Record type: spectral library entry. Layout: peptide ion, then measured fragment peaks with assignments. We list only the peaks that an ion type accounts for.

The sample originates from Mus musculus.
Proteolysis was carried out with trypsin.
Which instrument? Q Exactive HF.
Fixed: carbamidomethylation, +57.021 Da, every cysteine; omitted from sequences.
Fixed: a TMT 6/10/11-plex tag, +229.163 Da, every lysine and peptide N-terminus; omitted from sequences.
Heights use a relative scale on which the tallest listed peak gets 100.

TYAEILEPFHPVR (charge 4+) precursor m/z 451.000
102.056 34 E immonium
110.072 78 H immonium
120.081 14 F immonium
136.076 15 Y immonium
169.134 11 internal PV-28
175.119 37 y1
197.129 16 internal PV
199.181 14 internal IL-28
215.140 38 internal EI-28
217.134 24 internal PF-28
227.176 8 internal IL
230.171 25 intact tag
235.119 5 internal HP
243.135 15 internal EI
245.129 6 internal PF
254.654 24 y4(2+)
257.140 11 internal FH-28
285.135 13 internal FH
303.224 17 a1
331.218 55 b1
354.214 17 y3-17
371.241 100 y3
376.715 19 y6(2+)
382.188 19 internal PFH
432.231 10 y7-18(2+)
466.287 24 a2
476.272 8 b2-18
494.282 84 b2
508.300 43 y4
537.325 20 a3
565.320 61 b3
655.369 23 y5
666.367 21 a4
694.362 65 b4
752.422 69 y6
881.464 9 y7
Certainty: strong

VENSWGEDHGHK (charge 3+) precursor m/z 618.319
102.056 10 E immonium
110.072 95 H immonium
159.092 24 W immonium
167.093 8 internal HG-28
195.088 18 internal HG
230.171 100 intact tag
253.092 6 internal DH
257.172 6 y2(2+)
285.682 9 y3(2+)
301.244 17 a1
329.239 19 b1
354.212 11 y4(2+)
376.276 73 y1
430.287 5 a2
458.283 17 b2
513.336 26 y2
570.357 44 y3
572.325 22 b3
631.364 15 a4
641.347 5 b4-18
659.358 25 b4
707.417 8 y4
817.444 7 a5
845.434 6 b5
902.460 9 b6
1031.500 7 b7
1146.529 23 b8
Certainty: very strong

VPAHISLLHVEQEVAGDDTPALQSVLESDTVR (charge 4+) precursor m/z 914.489
110.072 67 H immonium
141.103 38 internal PA-28
169.098 69 internal PA
175.119 60 y1
230.171 100 intact tag
282.182 22 internal PAL
301.244 41 a1
317.698 27 b4(2+)
329.239 84 b1
375.236 57 y3
410.240 20 internal PALQ
465.294 28 b7-18(2+)
474.297 23 b7(2+)
497.330 27 b3
530.841 33 b8(2+)
561.656 22 b13(3+)
577.296 59 y5
599.371 62 b9(2+)
634.390 29 b4
648.905 38 b10(2+)
706.339 43 y6
713.426 37 b11(2+)
713.928 44 b11(2+) iso1
777.457 35 b12(2+)
819.423 83 y7
841.977 79 b13(2+)
842.479 92 b13(2+) iso1
891.515 41 b14(2+)
918.490 42 y8
927.030 23 b15(2+)
947.595 21 b7
1005.524 80 y9
1060.675 50 b8
1116.562 25 y10-17
1133.583 46 y10
1246.672 21 y11
1414.754 27 y13
Certainty: very strong

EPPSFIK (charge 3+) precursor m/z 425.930
120.081 97 F immonium
195.113 5 internal PP
230.171 44 intact tag
264.135 3 internal PPS-18
282.146 8 internal PPS
331.218 22 a1
359.213 92 b1
359.250 4 y1-17
376.276 100 y1
456.266 48 b2
489.361 39 y2
553.322 2 b3
612.357 12 a4
622.340 18 b4-18
636.428 8 y3
640.351 20 b4
759.428 11 a5
787.419 2 b5
Certainty: very strong

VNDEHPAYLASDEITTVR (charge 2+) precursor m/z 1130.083
110.072 19 H immonium
136.076 6 Y immonium
158.093 6 y1-17
169.098 10 internal PA
175.119 37 y1
230.171 68 intact tag
245.077 9 internal DE
257.161 6 y2-17
301.244 22 a1
329.239 23 b1
332.161 16 internal PAY
443.282 14 b2
445.245 6 internal PAYL
558.310 100 b3
589.369 14 y5
634.830 6 b9(2+)
659.357 21 a4
687.353 62 b4
718.411 38 y6
796.417 30 a5
824.412 39 b5
920.470 6 y8
991.507 9 y9
1104.594 7 y10
1267.656 7 y11
1338.696 5 y12
1339.690 5 b10
1435.746 31 y13
1436.750 32 y13 iso1
1572.803 6 y14
1573.810 7 y14 iso1
Certainty: very strong